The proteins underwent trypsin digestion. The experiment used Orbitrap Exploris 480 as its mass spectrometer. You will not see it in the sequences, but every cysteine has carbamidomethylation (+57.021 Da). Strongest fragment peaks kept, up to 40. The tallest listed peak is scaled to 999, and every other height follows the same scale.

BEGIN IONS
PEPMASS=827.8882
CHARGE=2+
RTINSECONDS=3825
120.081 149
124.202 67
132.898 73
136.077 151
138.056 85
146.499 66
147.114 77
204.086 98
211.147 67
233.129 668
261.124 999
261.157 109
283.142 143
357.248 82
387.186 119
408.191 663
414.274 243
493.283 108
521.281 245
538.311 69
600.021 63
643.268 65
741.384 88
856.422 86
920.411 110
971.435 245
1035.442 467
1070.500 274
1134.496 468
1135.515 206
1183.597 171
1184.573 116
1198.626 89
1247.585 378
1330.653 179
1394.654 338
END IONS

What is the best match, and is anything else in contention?
PYFLVDDM[+15.9949]DEGPLK
Posterior probability: 99%

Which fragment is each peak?
- 147.114: y1
- 357.248: y3
- 414.274: y4
- 920.411: y8
- 1035.442: y9
- 1134.496: y10
- 1247.585: y11
- 1394.654: y12
- 261.124: b2
- 408.191: b3
- 521.281: b4
- 741.384: y7-CH4SO
- 971.435: y9-CH4SO
- 1070.500: y10-CH4SO
- 1330.653: y12-CH4SO
- 233.129: a2
- 493.283: a4
- 211.147: int. PL
- 120.081: imm(F)
- 136.077: imm(Y)

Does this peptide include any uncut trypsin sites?
None were missed.